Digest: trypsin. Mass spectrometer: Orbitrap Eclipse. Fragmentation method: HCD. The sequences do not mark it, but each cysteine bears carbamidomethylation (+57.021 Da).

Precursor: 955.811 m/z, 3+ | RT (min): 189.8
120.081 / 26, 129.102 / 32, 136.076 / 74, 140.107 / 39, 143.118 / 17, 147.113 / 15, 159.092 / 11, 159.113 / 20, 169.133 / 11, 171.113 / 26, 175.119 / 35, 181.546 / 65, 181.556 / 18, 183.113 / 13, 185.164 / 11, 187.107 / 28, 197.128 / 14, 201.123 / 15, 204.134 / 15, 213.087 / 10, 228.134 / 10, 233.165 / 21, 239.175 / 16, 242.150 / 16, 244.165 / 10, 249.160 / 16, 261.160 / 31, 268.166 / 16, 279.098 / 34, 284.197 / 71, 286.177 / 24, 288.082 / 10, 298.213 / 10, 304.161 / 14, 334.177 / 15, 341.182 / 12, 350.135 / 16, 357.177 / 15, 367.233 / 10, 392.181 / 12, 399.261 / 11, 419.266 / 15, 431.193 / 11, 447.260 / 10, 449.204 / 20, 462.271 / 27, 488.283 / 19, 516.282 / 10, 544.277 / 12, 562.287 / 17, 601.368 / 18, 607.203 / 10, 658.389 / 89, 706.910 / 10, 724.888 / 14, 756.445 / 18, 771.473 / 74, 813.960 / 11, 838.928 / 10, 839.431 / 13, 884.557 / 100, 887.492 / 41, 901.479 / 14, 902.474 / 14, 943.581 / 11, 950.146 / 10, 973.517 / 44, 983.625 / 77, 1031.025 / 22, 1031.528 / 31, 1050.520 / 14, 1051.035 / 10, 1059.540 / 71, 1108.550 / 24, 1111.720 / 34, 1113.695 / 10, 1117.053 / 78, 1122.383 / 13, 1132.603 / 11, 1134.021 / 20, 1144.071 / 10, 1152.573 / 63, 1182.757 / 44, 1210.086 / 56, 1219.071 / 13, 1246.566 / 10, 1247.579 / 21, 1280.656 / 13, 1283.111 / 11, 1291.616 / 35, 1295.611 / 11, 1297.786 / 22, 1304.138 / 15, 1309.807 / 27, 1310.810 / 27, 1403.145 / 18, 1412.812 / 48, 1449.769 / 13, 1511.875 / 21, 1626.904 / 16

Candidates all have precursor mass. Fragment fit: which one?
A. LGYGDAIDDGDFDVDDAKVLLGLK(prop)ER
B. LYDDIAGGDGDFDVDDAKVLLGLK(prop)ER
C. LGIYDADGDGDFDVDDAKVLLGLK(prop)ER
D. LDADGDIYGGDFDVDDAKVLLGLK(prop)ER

Candidate C.

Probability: 90%
Annotated peaks:
ion	m/z
y7	884.557
y5	658.389
y20++	1117.053
y8	983.625
y6	771.473
imm. Y	136.076
b3	284.197
y19++	1059.540
y21++	1152.573
y22++	1210.086
y12	1412.812
y17++	973.517
y10	1182.757
y15++	887.492
y1	175.119
y23++	1291.616
int(YD)	279.098
y9	1111.720
y18++ isotope	1031.528
b2	171.113
imm. F	120.081
y20-NH3++	1108.550
y11	1297.786
y18++	1031.025
y13	1511.875
int(GIYD)	449.204
y3	488.283
y4	601.368
y13++	756.445
a2	143.118
b5	562.287
int(YDA)	350.135
y14	1626.904
a4	419.266
int(GIY)	334.177
y2	304.161
int(IYD)	392.181
b5-H2O	544.277
y23-NH3++	1283.111
y14++	813.960
int(DGD)	288.082
y12++	706.910
y19-NH3++	1051.035
b4	447.260
int(LK(prop))	298.213